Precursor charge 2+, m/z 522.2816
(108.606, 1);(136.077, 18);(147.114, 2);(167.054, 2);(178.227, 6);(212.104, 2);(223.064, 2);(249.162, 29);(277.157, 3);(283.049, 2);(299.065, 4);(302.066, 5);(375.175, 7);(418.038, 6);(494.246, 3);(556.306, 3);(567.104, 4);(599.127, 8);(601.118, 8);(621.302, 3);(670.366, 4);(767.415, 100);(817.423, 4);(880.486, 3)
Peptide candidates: {"YLPNYFVK": "98%"}
Modifications: none
Formula: C53H74N10O12
Mass error: -0.1 ppm
Intensity explained: 72%
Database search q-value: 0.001
Protein: tRNA (guanine-N(7)-)-methyltransferase (Mettl1, O77263)
Annotation: {"147.114": "y1+", "556.306": "y4+", "670.366": "y5+", "767.415": "y6+", "880.486": "y7+", "277.157": "b2+", "249.162": "a2+", "212.104": "int. PN", "136.077": "immonium Y"}

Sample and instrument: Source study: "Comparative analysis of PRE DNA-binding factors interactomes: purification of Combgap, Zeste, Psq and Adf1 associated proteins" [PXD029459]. The sample was sourced from Drosophila melanogaster. Sample details: strain: S2 cells; material: nuclear extract; extract: immunoprecipitation eluate. Peptides were generated by digestion with trypsin. Note that the instrument was Orbitrap Fusion Lumos.